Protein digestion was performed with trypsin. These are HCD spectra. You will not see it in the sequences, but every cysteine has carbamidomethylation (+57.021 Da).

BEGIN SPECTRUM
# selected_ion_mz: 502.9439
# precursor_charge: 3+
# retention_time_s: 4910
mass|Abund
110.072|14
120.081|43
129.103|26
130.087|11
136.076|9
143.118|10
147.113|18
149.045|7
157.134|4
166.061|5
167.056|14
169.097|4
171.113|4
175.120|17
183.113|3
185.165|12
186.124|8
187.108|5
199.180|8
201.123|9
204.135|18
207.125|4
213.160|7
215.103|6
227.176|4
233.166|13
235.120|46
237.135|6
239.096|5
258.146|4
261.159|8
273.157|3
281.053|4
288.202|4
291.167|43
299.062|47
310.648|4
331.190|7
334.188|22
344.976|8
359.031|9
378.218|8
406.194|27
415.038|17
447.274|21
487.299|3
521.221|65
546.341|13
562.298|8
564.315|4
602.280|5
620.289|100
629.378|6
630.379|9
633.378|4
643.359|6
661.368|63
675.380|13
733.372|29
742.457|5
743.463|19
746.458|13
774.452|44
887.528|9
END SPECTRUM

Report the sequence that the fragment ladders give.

Precursor m/z = 502.9439, charge = 3+, neutral mass = 1505.810 Da.

From the C-terminus, the y series, with water plus one proton (19.018) as its origin:
y1 147.113: +128.095 = K
y2 204.135: +57.022 = G
y3 291.167: +87.032 = S
y4 406.194: +115.027 = D
y5 521.221: +115.027 = D
y6 620.289: +99.068 = V
y7 733.372: +113.083 = L/I
Last y ion to MH+: 773.45 = a gap that this step does not resolve

The b ions, taken from the N-terminus, build up from a proton (1.007):
b2 235.120: +234.113 = tentatively A + Y, or F + S, or H + P, order unknown
b3 334.188: +99.068 = V
b4 447.274: +113.086 = L/I
b5 546.341: +99.067 = V
b6 661.368: +115.027 = D
b7 774.452: +113.084 = L/I
b8 887.528: +113.076 = L/I

From these steps alone: (234.113 Da)VLVDLLVDDSGK. I and L are not distinguished.

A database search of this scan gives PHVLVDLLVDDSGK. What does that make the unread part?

Gap 234.113 -> PH (234.112)
Peptide mass: 1505.809 Da (calculated).

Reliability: 99%
Peak annotations:
ion	m/z
y6	620.29
y5	521.22
b6	661.37
b2	235.12
b7	774.45
y3	291.17
y7	733.37
y4	406.19
y1-H2O	129.10
b3	334.19
b4	447.27
y1	147.11
y2	204.14
imm H	110.07
a7	746.46
b5	546.34
internal VL-CO	185.17
y1-NH3	130.09
b8	887.53
internal LL-CO	199.18
y2-H2O	186.12
b6++	331.19
internal VL	213.16
internal VD	215.10
internal HV	237.14
b6-H2O	643.36
y2-NH3	187.11
y6-H2O	602.28
a2	207.13
internal LL	227.18
y6++	310.65
y3-H2O	273.16